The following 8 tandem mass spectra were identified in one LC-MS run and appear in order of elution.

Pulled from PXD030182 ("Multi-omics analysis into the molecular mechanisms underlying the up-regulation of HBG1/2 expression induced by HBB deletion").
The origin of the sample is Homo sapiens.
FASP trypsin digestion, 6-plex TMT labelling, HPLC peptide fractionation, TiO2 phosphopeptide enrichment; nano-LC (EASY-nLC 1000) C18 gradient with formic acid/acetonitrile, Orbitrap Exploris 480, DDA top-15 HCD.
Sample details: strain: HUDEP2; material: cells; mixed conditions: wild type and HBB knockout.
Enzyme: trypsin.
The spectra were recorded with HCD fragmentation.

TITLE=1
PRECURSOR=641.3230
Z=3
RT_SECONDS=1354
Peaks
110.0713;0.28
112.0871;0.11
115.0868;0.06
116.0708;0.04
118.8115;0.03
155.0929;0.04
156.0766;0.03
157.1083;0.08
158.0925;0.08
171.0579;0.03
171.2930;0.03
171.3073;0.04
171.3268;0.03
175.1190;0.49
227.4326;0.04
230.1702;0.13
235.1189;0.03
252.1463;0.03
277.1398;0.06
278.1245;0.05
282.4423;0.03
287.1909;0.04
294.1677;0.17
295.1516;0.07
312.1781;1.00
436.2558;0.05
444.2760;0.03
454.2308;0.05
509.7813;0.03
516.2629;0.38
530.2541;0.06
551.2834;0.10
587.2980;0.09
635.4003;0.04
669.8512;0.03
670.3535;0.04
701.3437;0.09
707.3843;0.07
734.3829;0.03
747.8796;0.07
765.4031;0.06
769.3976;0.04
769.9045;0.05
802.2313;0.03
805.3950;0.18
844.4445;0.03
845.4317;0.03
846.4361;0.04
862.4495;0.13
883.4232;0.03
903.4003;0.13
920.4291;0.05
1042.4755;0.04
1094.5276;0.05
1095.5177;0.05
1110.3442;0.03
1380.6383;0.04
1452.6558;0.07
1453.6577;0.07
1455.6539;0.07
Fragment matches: 175.1190 -> y1 +R; 312.1781 -> y2 +H; 765.4031 -> y6; 862.4495 -> y7 +P; 509.7813 -> y8²⁺ +R; 287.1909 -> b1 +[TMT6plex]-G; 516.2629 -> b4 +GGD; 587.2980 -> b5 +A; 701.3437 -> b6 +N; 903.4003 -> b8 +SD; 530.2541 -> b9²⁺ +R; 747.8796 -> b13²⁺; 805.3950 -> b14²⁺ +D; 157.1083 -> y1-H2O; 158.0925 -> y1-NH3; 294.1677 -> y2-H2O; 295.1516 -> y2-NH3; 844.4445 -> y7-H2O; 845.4317 -> y7-NH3; 1042.4755 -> b9-NH3; 436.2558 -> internal PPLQ; 454.2308 -> internal PLQD; 551.2834 -> internal PPLQD; 110.0713 -> H immonium; 112.0871 -> R-NH3 immonium; 230.1702 -> intact tag; 846.4361 -> y7-NH3 isotope
Proposed peptides:
1. [TMT6plex]-GGGDANSDRPPLQDHR at M+1 [almost certain, 99%]
Formula: C75[13C]4H126N27[15N]O28 | Protein match: RNA polymerase II-associated protein 1 (RPAP1, Q9BWH6) | Organism: Homo sapiens | Measured neutral mass: 1920.947 Da (M+1 peak)

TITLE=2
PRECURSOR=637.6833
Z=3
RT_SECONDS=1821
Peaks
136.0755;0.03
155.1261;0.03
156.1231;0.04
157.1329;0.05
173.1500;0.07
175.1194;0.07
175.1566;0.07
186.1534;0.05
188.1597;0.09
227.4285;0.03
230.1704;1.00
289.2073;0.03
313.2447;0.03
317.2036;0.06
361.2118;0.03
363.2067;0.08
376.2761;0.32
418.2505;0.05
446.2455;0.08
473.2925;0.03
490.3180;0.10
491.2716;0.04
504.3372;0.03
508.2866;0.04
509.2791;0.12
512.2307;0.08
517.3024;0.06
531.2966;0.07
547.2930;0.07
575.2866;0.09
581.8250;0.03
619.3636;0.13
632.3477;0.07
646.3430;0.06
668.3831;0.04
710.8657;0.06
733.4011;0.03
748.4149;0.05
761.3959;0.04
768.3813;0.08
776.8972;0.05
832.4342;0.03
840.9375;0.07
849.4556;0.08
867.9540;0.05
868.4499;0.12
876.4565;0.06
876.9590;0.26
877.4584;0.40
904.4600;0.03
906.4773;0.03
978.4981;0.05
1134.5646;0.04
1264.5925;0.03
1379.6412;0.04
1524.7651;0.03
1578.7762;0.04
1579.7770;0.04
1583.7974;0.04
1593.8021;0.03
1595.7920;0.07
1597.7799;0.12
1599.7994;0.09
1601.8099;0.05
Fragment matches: 376.2761 -> y1 +K[TMT6plex]; 490.3180 -> y2 +N; 619.3636 -> y3 +E; 748.4149 -> y4 +E; 849.4556 -> y5 +T; 978.4981 -> y6 +E; 668.3831 -> y7²⁺ +K[TMT6plex]; 317.2036 -> b1 +[TMT6plex]-S; 446.2455 -> b2 +E; 575.2866 -> b3 +E; 531.2966 -> b5²⁺ +K[TMT6plex]E; 581.8250 -> b6²⁺ +T; 646.3430 -> b7²⁺ +E; 710.8657 -> b8²⁺ +E; 473.2925 -> y2-NH3; 832.4342 -> y5-NH3; 289.2073 -> a1; 418.2505 -> a2; 547.2930 -> a3; 230.1704 -> intact tag
Proposed peptides:
1. [TMT6plex]-SEEK[TMT6plex]ETEENK[TMT6plex] at M+1 [almost certain, 99%]
Formula: C72[13C]12H139N16[15N]3O30 | Protein match: SWI/SNF complex subunit SMARCC1 (SMARCC1, Q92922) | Organism: Homo sapiens | Measured neutral mass: 1910.028 Da (M+1 peak)

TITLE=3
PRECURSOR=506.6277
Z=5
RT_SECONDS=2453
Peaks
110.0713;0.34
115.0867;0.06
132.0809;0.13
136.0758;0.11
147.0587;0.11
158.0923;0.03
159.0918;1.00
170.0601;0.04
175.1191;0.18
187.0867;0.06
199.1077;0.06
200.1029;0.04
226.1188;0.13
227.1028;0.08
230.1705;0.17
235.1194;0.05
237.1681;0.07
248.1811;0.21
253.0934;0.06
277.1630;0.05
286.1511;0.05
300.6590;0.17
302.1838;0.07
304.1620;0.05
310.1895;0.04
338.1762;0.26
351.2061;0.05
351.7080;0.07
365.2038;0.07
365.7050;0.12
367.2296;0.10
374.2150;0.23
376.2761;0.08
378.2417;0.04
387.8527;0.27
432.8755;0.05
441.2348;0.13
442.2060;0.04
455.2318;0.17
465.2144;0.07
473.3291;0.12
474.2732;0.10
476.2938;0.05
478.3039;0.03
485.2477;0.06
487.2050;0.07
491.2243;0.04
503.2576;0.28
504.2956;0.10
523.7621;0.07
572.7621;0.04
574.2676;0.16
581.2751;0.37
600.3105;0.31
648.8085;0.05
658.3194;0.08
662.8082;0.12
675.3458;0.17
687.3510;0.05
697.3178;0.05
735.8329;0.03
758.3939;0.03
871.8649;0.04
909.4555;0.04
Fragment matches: 175.1191 -> y1 +R; 374.2150 -> y3 +AQ; 503.2576 -> y4 +E; 600.3105 -> y5 +P; 300.6590 -> y5²⁺; 675.3458 -> b3 +[+229.1629]-C[+71.0371]RD; 338.1762 -> b3²⁺; 909.4555 -> b5 +PH; 455.2318 -> b5²⁺; 523.7621 -> b6²⁺ +H; 581.2751 -> b7²⁺ +D; 387.8527 -> b7³⁺; 662.8082 -> b8²⁺ +Y; 442.2060 -> b8³⁺; 871.8649 -> b11²⁺ +C[+71.0371]ED; 158.0923 -> y1-NH3; 286.1511 -> y2-NH3; 485.2477 -> y4-H2O; 658.3194 -> b3-NH3; 572.7621 -> b7-NH3²⁺; 199.1077 -> internal PE-CO; 200.1029 -> internal AQ; 227.1028 -> internal PE; 235.1194 -> internal PH; 253.0934 -> internal HD; 487.2050 -> internal DPHH; 110.0713 -> H immonium; 136.0758 -> Y immonium; 159.0918 -> W immonium; 230.1705 -> intact tag
Proposed peptides:
1. [+229.1629]-C[+71.0371]RDPHHDYC[+71.0371]EDWPEAQR at M+1 [highly likely, 90%]
Protein match: ER membrane protein complex subunit 8 (EMC8, O43402) | Organism: Homo sapiens | Measured neutral mass: 2528.102 Da (M+1 peak)

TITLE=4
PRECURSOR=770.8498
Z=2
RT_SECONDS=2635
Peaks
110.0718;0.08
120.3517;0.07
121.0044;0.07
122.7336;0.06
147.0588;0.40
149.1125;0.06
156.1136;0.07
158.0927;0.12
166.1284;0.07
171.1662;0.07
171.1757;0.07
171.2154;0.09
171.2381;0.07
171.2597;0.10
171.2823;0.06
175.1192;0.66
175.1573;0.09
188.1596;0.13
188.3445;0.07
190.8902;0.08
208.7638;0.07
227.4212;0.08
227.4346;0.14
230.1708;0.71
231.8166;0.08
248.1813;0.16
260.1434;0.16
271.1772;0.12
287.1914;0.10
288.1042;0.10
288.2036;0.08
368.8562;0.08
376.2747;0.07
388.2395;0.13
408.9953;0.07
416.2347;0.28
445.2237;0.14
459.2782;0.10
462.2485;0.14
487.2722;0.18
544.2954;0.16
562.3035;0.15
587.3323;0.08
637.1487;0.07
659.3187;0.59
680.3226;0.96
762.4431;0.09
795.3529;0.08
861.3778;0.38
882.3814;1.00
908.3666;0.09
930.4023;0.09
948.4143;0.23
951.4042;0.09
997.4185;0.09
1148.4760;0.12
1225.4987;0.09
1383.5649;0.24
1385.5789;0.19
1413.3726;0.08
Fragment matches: 175.1192 -> y1 +R; 288.2036 -> y2 +L; 462.2485 -> y3 +C[+71.0371]; 680.3226 -> y5 +SM; 795.3529 -> y6 +D; 882.3814 -> y7 +S; 997.4185 -> y8 +N[+0.9840]; 287.1914 -> b1 +[+229.1629]-G; 416.2347 -> b2 +E; 487.2722 -> b3 +A; 544.2954 -> b4 +G; 659.3187 -> b5 +N[+0.9840]; 861.3778 -> b7 +SD; 948.4143 -> b8 +S; 158.0927 -> y1-NH3; 271.1772 -> y2-NH3; 445.2237 -> y3-NH3; 930.4023 -> b8-H2O; 388.2395 -> a2; 459.2782 -> a3; 230.1708 -> intact tag
Proposed peptides:
1. [+229.1629]-GEAGN[+0.9840]SDSMC[+71.0371]LR [highly likely, 90%]
Protein match: Proliferation marker protein Ki-67 (MKI67, P46013) | Organism: Homo sapiens | Measured neutral mass: 1539.685 Da

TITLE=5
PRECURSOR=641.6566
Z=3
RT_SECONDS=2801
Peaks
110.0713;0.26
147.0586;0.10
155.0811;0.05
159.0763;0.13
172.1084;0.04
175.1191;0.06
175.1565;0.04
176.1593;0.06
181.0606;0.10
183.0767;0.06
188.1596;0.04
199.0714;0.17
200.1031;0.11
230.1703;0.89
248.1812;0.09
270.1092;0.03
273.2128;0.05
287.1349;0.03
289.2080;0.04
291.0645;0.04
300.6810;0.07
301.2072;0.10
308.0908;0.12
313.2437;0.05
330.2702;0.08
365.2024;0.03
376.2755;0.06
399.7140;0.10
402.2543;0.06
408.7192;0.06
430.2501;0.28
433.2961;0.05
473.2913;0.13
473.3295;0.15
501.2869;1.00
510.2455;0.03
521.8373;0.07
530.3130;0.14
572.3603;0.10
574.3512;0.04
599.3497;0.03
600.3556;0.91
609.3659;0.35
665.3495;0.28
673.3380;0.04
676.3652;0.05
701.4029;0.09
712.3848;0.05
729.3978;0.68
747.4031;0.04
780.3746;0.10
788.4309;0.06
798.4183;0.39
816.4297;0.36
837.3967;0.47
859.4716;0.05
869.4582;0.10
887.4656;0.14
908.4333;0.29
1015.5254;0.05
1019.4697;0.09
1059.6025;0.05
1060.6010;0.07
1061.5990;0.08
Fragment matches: 308.0908 -> y2 +C[+71.0371]D; 665.3495 -> y3 +K[+229.1629]; 780.3746 -> y4 +D; 837.3967 -> y5 +G; 908.4333 -> y6 +A; 301.2072 -> b1 +[+229.1629]-A; 430.2501 -> b2 +E; 501.2869 -> b3 +A; 600.3556 -> b4 +V; 729.3978 -> b5 +E; 816.4297 -> b6 +S; 887.4656 -> b7 +A; 1015.5254 -> b8 +Q; 1019.4697 -> y7-NH3; 798.4183 -> b6-H2O; 869.4582 -> b7-H2O; 273.2128 -> a1; 402.2543 -> a2; 473.2913 -> a3; 572.3603 -> a4; 701.4029 -> a5; 788.4309 -> a6; 859.4716 -> a7; 159.0763 -> internal SA; 172.1084 -> internal AQ-CO; 200.1031 -> internal AQ; 287.1349 -> internal SAQ; 530.3130 -> internal GDK[+229.1629]; 230.1703 -> intact tag
Proposed peptides:
1. [+229.1629]-AEAVESAQAGDK[+229.1629]C[+71.0371]D [highly likely, 90%]
Protein match: DNA replication licensing factor MCM6 (MCM6, Q14566) | Organism: Homo sapiens | Measured neutral mass: 1921.948 Da

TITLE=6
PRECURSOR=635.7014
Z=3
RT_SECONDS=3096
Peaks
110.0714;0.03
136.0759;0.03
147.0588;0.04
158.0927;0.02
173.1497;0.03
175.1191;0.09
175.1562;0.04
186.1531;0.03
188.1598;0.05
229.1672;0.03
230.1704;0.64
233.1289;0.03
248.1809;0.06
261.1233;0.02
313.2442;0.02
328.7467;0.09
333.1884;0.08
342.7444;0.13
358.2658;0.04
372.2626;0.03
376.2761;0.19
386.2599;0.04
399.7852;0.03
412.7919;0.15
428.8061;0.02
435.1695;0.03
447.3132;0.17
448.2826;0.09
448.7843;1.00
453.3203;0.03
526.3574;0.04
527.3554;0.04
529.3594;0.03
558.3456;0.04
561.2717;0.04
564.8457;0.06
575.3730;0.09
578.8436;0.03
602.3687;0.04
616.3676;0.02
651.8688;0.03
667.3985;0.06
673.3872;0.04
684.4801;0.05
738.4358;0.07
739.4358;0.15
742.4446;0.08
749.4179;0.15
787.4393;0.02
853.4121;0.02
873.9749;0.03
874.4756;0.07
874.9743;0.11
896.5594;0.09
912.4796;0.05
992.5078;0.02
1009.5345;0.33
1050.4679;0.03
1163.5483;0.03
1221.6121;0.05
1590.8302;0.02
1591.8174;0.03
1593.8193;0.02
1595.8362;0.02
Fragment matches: 376.2761 -> y1 +K[+229.1629]; 447.3132 -> y2 +A; 575.3730 -> y3 +Q; 749.4179 -> y4 +C[+71.0371]; 912.4796 -> y5 +Y; 1009.5345 -> y6 +P; 1221.6121 -> y8 +PD; 684.4801 -> b2 +[+229.1629]-PK[+229.1629]; 342.7444 -> b2²⁺; 896.5594 -> b4 +PD; 448.7843 -> b4²⁺; 578.8436 -> b6²⁺ +PY; 358.2658 -> y1-H2O; 558.3456 -> y3-NH3; 992.5078 -> y6-NH3; 233.1289 -> internal PY-CO; 261.1233 -> internal PY; 435.1695 -> internal PYC[+71.0371]; 667.3985 -> internal K[+229.1629]PDP; 136.0759 -> Y immonium; 230.1704 -> intact tag
Proposed peptides:
1. [+229.1629]-PK[+229.1629]PDPYC[+71.0371]QAK[+229.1629] [highly likely, 90%]
Protein match: Bis(monoacylglycero)phosphate synthase CLN5 (CLN5, O75503) | Organism: Homo sapiens | Measured neutral mass: 1904.082 Da

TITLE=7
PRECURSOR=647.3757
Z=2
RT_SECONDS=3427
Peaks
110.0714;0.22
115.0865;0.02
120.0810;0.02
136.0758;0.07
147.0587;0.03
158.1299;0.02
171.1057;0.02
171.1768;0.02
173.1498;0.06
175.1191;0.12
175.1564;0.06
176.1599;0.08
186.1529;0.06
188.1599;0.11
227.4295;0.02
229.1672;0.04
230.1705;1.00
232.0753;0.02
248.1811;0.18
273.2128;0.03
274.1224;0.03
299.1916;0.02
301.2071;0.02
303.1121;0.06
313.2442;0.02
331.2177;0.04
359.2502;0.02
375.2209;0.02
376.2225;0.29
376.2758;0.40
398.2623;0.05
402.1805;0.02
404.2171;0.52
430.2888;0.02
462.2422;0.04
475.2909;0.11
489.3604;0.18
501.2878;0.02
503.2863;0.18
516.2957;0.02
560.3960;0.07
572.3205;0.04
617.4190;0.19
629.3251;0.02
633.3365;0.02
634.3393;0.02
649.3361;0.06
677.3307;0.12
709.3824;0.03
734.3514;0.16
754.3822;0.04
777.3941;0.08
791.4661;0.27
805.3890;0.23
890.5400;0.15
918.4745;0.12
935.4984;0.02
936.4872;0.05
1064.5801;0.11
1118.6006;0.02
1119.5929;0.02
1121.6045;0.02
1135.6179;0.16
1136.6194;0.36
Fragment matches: 376.2758 -> y1 +K[+229.1629]; 489.3604 -> y2 +L; 560.3960 -> y3 +A; 617.4190 -> y4 +G; 791.4661 -> y5 +C[+71.0371]; 890.5400 -> y6 +V; 404.2171 -> b1 +[+229.1629]-C[+71.0371]; 503.2863 -> b2 +V; 677.3307 -> b3 +C[+71.0371]; 734.3514 -> b4 +G; 805.3890 -> b5 +A; 918.4745 -> b6 +L; 359.2502 -> y1-NH3; 376.2225 -> a1; 475.2909 -> a2; 649.3361 -> a3; 777.3941 -> a5; 232.0753 -> internal C[+71.0371]G; 274.1224 -> internal VC[+71.0371]; 303.1121 -> internal C[+71.0371]GA; 402.1805 -> internal VC[+71.0371]GA; 230.1705 -> intact tag
Proposed peptides:
1. [+229.1629]-C[+71.0371]VC[+71.0371]GALK[+229.1629] [highly likely, 90%]
Protein match: Polymerase delta-interacting protein 3 (POLDIP3, Q9BY77) | Organism: Homo sapiens | Measured neutral mass: 1292.737 Da

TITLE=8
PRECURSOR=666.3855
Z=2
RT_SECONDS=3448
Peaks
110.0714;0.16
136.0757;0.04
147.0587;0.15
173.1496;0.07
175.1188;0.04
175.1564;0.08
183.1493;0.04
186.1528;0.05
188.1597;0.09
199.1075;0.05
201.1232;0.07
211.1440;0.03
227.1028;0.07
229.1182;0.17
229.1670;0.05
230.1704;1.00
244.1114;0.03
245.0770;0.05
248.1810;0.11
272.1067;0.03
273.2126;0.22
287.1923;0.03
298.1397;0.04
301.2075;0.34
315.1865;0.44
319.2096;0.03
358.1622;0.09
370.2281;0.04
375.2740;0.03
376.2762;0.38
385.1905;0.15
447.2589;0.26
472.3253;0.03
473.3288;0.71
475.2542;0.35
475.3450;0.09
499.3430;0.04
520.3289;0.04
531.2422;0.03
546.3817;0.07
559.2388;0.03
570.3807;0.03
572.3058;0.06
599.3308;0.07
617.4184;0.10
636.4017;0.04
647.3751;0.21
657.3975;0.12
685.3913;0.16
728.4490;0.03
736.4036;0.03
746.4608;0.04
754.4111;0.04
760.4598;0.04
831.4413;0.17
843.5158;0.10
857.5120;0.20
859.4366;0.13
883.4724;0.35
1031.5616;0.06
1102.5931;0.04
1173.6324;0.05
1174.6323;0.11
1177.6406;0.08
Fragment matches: 376.2762 -> y1 +K[+229.1629]; 473.3288 -> y2 +P; 647.3751 -> y3 +C[+71.0371]; 760.4598 -> y4 +L; 857.5120 -> y5 +P; 1031.5616 -> y6 +C[+71.0371]; 301.2075 -> b1 +[+229.1629]-A; 475.2542 -> b2 +C[+71.0371]; 572.3058 -> b3 +P; 685.3913 -> b4 +L; 859.4366 -> b5 +C[+71.0371]; 273.2126 -> a1; 447.2589 -> a2; 657.3975 -> a4; 831.4413 -> a5; 385.1905 -> internal C[+71.0371]PL; 559.2388 -> internal C[+71.0371]PLC[+71.0371]; 230.1704 -> intact tag
Proposed peptides:
1. [+229.1629]-AC[+71.0371]PLC[+71.0371]PK[+229.1629] [highly likely, 90%]
Measured neutral mass: 1330.756 Da